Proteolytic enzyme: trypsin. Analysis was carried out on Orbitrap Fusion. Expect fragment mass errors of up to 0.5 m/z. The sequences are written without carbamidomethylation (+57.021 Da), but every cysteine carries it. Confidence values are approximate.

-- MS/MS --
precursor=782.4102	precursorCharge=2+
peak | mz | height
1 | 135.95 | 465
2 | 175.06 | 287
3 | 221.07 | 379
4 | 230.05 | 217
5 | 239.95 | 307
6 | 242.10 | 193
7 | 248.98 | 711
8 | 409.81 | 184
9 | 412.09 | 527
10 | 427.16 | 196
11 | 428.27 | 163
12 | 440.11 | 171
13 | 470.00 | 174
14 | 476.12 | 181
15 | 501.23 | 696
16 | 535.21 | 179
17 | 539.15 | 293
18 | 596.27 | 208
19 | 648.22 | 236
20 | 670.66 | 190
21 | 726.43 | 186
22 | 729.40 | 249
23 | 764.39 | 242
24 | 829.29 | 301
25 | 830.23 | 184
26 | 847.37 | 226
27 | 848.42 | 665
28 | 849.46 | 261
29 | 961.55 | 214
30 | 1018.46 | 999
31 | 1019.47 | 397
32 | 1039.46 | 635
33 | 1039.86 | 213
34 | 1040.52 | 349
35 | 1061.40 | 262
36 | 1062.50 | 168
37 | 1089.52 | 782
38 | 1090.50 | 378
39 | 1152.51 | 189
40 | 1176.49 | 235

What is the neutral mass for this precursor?
Take the m/z, subtract 1.00728, multiply what remains by 2, and you get 1562.806 Da.

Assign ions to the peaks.
ion	m/z
y1	175.06
y4	535.21
y5	648.22
y7	848.42
y8	961.55
y9	1018.46
y10	1089.52
y11	1176.49
y7 13C	849.46
y9 13C	1019.47
y10 13C	1090.50

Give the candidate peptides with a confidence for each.
SANDSAGLSIINFVR
Chance of being right: 0.99

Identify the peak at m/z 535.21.
m/z 535.21 is identified as y4, representing the last 4 residues (NFVR), charge 1+.

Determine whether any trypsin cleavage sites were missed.
Zero missed sites.